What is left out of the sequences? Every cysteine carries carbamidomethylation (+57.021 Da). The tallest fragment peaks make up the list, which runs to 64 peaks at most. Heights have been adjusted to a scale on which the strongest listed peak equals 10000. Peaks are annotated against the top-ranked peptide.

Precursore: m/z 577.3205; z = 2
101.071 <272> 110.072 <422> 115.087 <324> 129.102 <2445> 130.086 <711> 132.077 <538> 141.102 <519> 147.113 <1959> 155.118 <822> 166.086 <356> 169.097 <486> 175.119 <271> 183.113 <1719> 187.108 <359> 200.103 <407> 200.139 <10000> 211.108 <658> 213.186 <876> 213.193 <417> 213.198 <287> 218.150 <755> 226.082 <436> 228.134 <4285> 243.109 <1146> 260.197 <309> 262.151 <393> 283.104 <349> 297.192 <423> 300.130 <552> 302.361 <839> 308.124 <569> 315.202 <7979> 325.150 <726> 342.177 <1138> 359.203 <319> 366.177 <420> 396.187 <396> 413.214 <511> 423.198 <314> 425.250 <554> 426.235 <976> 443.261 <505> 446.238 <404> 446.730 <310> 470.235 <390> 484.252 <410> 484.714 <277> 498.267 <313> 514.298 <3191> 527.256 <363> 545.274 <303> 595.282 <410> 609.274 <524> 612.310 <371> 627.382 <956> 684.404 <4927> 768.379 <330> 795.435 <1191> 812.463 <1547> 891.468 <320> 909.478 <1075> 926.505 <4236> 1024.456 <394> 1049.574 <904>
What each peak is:
m/z 200.139: a2
m/z 315.202: y3
m/z 684.404: y7
m/z 228.134: b2
m/z 926.505: y9
m/z 514.298: y5
m/z 129.102: y1-18
m/z 147.113: y1
m/z 812.463: y8
m/z 795.435: y8-17
m/z 243.109: int. NQ
m/z 342.177: b3
m/z 909.478: y9-17
m/z 426.235: y4-17
m/z 627.382: y6
m/z 218.150: y2
m/z 325.150: b3-17
m/z 130.086: y1-17
m/z 211.108: b2-17
m/z 425.250: y4-18
m/z 300.130: int. NQG
m/z 141.102: int. PA-28
m/z 413.214: int. LNQG
m/z 443.261: y4
m/z 169.097: int. PA
m/z 297.192: y3-18
m/z 200.103: int. AQ
m/z 470.235: b4
m/z 527.256: b5
m/z 101.071: immonium Q
Leading candidate: NLNQGIAQPAK (confidence 99%)
Mass error: +1.1 ppm
Measured neutral mass: 1152.626 Da
Peptide ends: one end was not made by the enzyme
Order not fixed by the main ion series: N1-L2

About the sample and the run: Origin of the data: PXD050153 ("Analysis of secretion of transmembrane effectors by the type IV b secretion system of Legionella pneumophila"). Species of origin: Legionella pneumophila. Digestion protease: trypsin. Spectra were recorded on Q Exactive using HCD fragmentation.